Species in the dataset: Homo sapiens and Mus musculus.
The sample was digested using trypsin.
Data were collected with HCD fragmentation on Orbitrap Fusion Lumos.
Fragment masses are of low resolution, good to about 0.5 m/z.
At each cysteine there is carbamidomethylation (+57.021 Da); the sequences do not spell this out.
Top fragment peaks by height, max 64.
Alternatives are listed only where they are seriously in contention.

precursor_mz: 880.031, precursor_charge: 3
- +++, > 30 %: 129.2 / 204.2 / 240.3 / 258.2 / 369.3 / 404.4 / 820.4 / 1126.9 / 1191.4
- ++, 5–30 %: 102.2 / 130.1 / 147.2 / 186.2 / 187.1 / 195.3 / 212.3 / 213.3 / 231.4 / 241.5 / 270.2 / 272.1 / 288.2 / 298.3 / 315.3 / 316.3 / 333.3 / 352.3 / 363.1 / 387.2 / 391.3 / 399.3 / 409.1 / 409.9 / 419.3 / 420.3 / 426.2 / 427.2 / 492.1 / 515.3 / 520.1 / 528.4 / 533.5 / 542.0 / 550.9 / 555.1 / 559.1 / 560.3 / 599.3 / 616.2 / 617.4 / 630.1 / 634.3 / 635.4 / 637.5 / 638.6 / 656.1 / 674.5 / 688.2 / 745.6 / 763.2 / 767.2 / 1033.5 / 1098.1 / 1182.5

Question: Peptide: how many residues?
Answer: The peptide has 24 residues.

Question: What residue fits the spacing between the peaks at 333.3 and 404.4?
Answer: A difference of 71.1 is observed; it matches alanine (A), residue mass 71.0.

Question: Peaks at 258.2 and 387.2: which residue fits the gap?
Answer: The peaks are 129.0 apart, matching glutamate (E) with residue mass 129.0.

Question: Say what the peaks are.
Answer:
y1 +K: 147.2
y2 +G: 204.2
y3 +E: 333.3
y4 +A: 404.4
y5 +E: 533.5
y6 +T: 634.3
y8 +GE: 820.4
y19^2: 1033.5
y20^2 +E: 1098.1
y21^2 +G: 1126.9
y22^2 +E: 1191.4
b2 +EQ: 258.2
b3 +E: 387.2
b6 +GET: 674.5
y1-H2O: 129.2
y2-H2O: 186.2
y2-NH3: 187.1
y3-H2O: 315.3
y5-H2O: 515.3
b2-H2O: 240.3
b3-H2O: 369.3
b4-H2O: 426.2
a1: 102.2
y6+i: 635.4

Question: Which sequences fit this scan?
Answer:
1) EQEGETEAEGKEDEQEGETEAEGK [firm, 99%]

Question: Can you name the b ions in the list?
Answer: b2, b3 and b6.

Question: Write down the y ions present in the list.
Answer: y1, y2, y3, y4, y5, y6, y8, y19, y20, y21 and y22.

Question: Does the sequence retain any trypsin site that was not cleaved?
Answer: The peptide has 1, after K11.

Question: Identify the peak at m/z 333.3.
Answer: The ion y3 accounts for m/z 333.3: the last 3 residues (EGK), charge 1+.